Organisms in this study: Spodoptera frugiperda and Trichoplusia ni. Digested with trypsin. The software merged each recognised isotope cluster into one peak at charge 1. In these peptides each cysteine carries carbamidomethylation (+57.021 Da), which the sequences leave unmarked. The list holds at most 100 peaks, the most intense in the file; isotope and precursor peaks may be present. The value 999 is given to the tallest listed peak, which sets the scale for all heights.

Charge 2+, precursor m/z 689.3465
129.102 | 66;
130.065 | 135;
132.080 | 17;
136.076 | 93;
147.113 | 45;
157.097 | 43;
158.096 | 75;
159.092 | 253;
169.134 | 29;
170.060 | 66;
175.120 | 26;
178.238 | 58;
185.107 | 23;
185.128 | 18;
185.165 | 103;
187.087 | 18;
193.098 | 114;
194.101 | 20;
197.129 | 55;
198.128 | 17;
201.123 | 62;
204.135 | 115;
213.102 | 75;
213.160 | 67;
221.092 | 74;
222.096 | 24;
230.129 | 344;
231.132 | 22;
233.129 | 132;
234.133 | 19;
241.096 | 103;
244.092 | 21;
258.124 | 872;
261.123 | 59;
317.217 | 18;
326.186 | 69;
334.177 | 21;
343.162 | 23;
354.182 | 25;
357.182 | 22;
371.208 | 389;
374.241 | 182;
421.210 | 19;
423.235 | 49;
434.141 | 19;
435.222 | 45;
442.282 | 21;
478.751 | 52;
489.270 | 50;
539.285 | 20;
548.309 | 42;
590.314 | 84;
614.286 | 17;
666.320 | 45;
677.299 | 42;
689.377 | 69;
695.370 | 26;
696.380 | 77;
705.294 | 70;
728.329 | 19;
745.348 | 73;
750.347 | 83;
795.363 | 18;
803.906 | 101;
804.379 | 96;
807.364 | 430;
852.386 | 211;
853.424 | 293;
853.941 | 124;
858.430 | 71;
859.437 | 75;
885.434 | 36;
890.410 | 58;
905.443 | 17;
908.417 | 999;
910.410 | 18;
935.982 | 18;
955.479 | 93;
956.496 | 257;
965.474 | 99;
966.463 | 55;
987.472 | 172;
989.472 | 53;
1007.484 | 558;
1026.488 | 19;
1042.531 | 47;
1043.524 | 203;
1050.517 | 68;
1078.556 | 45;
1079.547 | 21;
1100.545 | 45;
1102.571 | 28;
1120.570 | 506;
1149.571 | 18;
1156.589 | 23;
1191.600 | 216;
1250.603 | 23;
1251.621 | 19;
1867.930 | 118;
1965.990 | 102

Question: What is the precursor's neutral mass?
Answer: 1376.678 Da = 2 × (m/z − 1.00728).

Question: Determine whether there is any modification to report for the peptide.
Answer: None.

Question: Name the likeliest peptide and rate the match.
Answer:
  WALVTGCTDGIGK	0.99

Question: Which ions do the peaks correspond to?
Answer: 147.113 y1 +K; 204.135 y2 +G; 317.217 y3 +I; 374.241 y4 +G; 489.270 y5 +D; 590.314 y6 +T; 750.347 y7 +C; 807.364 y8 +G; 908.417 y9 +T; 1007.484 y10 +V; 1120.570 y11 +L; 1191.600 y12 +A; 258.124 b2 +WA; 371.208 b3 +L; 129.102 y1-H2O; 890.410 y9-H2O; 989.472 y10-H2O; 230.129 a2; 185.128 internal AL; 185.165 internal LV-CO; 201.123 internal VT; 213.160 internal LV; 343.162 internal DGIG; 159.092 immonium W; 231.132 a2 isotope

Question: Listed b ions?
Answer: b2 and b3.